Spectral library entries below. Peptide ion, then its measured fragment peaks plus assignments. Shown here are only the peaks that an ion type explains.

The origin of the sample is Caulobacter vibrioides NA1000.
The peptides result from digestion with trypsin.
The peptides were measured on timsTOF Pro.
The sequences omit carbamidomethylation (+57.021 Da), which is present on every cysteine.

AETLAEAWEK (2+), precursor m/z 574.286
276.154 14 = y2
284.120 11 = b3-H2O
286.173 6 = int TLA
302.135 6 = b3
344.181 6 = int ETL
397.205 10 = b4-H2O
415.217 7 = b4
465.240 5 = y8-H2O 2+
486.256 10 = b5
533.271 30 = y4
565.283 9 = precursor-H2O 2+
662.315 39 = y5
733.351 100 = y6
846.434 38 = y7
947.475 45 = y8
1058.503 5 = y9-H2O
Reliability: firm

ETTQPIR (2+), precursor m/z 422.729
271.175 7 = y2-NH3
385.255 100 = y3
496.281 14 = y4-NH3
513.313 41 = y4
614.363 78 = y5
697.395 10 = y6-H2O
715.413 5 = y6
Reliability: firm

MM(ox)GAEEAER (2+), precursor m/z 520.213
279.079 7 = b2
375.202 3 = y3
633.282 20 = y5
704.318 15 = y6
761.341 100 = y7
844.380 10 = y8-CH4SO
908.376 20 = y8
1039.411 22 = precursor
Reliability: good
Other contenders: M(ox)MGAEEAER (speculative)

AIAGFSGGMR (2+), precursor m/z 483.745
238.153 1 = b3-H2O
256.165 1 = b3
276.134 2 = int AGF
313.188 4 = b4
346.155 1 = y3-NH3
403.175 2 = y4-NH3
507.232 22 = y5
654.298 11 = y6
711.323 32 = y7
782.358 100 = y8
895.442 1 = y9
Reliability: firm